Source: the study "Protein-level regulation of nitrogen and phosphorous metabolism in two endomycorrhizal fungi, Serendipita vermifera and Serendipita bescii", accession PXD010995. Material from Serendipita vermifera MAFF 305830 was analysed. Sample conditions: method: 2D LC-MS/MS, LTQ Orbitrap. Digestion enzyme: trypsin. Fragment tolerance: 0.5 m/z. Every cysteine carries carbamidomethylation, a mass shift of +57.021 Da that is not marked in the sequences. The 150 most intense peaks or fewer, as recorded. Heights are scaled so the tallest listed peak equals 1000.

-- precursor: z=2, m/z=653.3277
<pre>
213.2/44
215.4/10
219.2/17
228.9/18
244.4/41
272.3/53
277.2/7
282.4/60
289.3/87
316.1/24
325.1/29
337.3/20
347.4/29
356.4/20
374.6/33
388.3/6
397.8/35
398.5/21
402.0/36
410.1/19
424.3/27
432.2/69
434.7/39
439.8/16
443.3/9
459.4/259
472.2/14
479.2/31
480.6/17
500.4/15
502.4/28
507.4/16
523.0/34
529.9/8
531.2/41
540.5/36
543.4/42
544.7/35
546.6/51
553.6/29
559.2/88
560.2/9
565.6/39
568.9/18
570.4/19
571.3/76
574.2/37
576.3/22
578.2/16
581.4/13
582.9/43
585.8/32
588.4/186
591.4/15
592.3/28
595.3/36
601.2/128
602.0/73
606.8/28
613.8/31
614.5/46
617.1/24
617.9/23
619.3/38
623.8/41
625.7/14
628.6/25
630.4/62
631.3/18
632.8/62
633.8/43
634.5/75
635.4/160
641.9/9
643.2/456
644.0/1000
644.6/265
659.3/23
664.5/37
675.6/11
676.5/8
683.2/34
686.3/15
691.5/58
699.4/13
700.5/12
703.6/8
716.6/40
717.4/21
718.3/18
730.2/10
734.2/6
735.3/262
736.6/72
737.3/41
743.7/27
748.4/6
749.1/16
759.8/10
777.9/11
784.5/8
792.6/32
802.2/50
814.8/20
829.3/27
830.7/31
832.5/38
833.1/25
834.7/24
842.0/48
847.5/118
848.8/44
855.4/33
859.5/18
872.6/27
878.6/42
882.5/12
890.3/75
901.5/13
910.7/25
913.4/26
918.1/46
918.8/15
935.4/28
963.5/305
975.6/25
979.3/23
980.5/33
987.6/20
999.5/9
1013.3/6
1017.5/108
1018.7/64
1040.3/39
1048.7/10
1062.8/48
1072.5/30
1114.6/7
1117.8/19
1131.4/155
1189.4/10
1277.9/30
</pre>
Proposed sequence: GGEVDIFEAVNR
Match confidence: high, 99%
PTMs: none; Elemental formula: C56H88N16O20; Monoisotopic mass: 1304.6361 Da; Explained intensity: 35%; Bonds covered: 6 of 11; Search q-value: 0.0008; Precursor neutral mass: 1304.641 Da
Annotated peaks:
mz,ion
289.3,y2
325.1,b4-H2O
459.4,y4
588.4,y5
644.0,precursor-H2O²⁺
735.3,y6
847.5,b8
963.5,y8
1017.5,b10
1131.4,b11